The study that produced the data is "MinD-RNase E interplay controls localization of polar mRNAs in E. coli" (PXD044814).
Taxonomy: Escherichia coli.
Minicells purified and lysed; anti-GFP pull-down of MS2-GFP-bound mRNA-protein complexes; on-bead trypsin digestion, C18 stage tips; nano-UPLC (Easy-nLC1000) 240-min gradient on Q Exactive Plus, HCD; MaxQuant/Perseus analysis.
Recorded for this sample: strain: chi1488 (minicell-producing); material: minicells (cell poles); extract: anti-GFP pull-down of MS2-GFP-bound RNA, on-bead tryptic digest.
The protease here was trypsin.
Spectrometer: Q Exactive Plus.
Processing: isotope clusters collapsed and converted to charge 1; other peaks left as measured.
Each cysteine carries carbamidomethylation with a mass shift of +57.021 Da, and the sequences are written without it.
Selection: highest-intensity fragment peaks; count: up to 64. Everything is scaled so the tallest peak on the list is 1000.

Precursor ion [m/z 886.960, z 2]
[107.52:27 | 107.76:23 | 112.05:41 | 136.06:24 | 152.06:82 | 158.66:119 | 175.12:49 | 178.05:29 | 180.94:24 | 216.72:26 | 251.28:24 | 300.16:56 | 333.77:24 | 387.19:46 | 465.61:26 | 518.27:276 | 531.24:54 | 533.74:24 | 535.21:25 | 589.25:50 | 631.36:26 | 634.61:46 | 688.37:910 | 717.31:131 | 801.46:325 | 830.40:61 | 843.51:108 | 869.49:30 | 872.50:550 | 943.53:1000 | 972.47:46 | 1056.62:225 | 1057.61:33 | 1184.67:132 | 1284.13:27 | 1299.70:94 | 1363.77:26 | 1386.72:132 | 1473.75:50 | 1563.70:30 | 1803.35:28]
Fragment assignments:
175.12: y1
300.16: b3
387.19: b4
518.27: y4
589.25: b6
631.36: y5
688.37: y6
717.31: b7
801.46: y7
830.40: b8
872.50: y8
943.53: y9
972.47: b10
1056.62: y10
1184.67: y11
1299.70: y12
1386.72: y13
1473.75: y14
Possible sequences:
1) ADISSDQIAAIGITNQR - 99%
Elemental formula: C73H125N23O28
Bond coverage: 12 of 16
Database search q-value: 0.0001
Organism: Escherichia coli
Order not shown by the fragments: A1-I3, T14-Q16